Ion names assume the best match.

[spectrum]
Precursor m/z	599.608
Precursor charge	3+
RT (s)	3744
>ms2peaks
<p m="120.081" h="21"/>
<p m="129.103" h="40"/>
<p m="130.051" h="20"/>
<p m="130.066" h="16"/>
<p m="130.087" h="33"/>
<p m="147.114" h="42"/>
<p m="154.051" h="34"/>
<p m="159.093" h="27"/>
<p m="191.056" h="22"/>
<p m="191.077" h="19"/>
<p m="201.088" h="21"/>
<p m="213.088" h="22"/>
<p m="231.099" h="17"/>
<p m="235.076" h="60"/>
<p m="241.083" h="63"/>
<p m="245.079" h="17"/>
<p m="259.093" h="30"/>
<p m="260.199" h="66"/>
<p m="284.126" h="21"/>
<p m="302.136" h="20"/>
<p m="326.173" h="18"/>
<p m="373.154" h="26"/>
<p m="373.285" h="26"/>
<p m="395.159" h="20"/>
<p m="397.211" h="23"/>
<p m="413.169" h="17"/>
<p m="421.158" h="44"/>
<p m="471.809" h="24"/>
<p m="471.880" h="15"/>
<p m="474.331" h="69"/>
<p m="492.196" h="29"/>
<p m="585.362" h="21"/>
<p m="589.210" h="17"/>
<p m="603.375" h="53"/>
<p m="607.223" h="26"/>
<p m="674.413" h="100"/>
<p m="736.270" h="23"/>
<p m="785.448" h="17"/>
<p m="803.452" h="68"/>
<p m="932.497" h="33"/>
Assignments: {"y1 +K": 147.114, "y2 +L": 260.199, "y3 +L": 373.285, "y4 +T": 474.331, "y5 +E": 603.375, "y6 +A": 674.413, "y7 +E": 803.452, "y8 +E": 932.497, "b2 +SM(+15.99)": 235.076, "b3 +W": 421.158, "b4 +A": 492.196, "b5 +D": 607.223, "b6 +E": 736.270, "y1-H2O": 129.103, "y1-NH3": 130.087, "y5-H2O": 585.362, "y7-H2O": 785.448, "b5-H2O": 589.210, "int(EA)": 201.088, "int(ET-H2O)": 213.088, "int(ET)": 231.099, "int(EE-H2O)": 241.083, "int(DE)": 245.079, "int(EE)": 259.093, "int(AET-H2O)": 284.126, "int(AET)": 302.136, "int(WAD)": 373.154, "W immonium": 159.093}
Assignment: SM(+15.99)WADEEEEAETLLK
Conf.: almost certain, 99%
Modifications: oxidation on M2
Calculated mass: 1795.7822 Da
Matched intensity: 80%
Source protein: Structure-specific endonuclease subunit SLX4 (SLX4, Q8IY92)
Organism: Homo sapiens

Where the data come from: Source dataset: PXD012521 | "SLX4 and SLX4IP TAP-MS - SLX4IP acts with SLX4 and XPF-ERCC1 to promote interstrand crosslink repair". The sample was obtained from Homo sapiens. The protein sample was treated with trypsin for digestion. Precursors were fragmented using HCD; instrument: Q Exactive.